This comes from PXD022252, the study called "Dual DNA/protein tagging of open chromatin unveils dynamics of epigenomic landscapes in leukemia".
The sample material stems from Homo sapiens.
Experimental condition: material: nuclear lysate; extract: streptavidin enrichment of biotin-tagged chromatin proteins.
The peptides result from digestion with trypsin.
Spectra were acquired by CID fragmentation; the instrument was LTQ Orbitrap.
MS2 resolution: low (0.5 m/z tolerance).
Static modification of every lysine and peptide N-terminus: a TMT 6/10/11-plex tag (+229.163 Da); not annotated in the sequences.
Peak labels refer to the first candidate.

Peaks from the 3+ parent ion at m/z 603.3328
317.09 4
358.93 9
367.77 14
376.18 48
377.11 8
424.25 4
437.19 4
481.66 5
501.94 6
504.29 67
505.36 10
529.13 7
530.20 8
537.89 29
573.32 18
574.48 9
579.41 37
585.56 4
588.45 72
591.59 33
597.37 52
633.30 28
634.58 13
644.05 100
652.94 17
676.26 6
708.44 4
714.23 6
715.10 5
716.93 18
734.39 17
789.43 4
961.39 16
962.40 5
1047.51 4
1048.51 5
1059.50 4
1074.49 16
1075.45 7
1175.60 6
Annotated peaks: 376.18 y1, 504.29 y2, 633.30 y3, 317.09 y3²⁺, 734.39 y4, 367.77 y4²⁺, 573.32 b3, 789.43 b5, 961.39 b7, 1074.49 b8, 537.89 b8²⁺, 1175.60 b9, 588.45 b9²⁺, 652.94 b10²⁺, 716.93 b11²⁺, 579.41 b9-H2O²⁺, 644.05 b10-H2O²⁺, 597.37 prec-H2O³⁺, 377.11 y1 13C, 505.36 y2 13C, 574.48 b3 13C, 1075.45 b8 13C
Plausible peptides:
* MLVSEGDLTEQK	99%
Modifications: only the fixed ones
Theoretical neutral mass: 1806.9803 Da
Share of listed intensity explained: 82%
Backbone bonds with an ion: 7 of 11
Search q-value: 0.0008
From protein: Sister chromatid cohesion protein PDS5 homolog A (PDS5A, Q29RF7)
Residues: 867-878
Neutral mass: 1806.977 Da
Peptide ends: one end was not made by the enzyme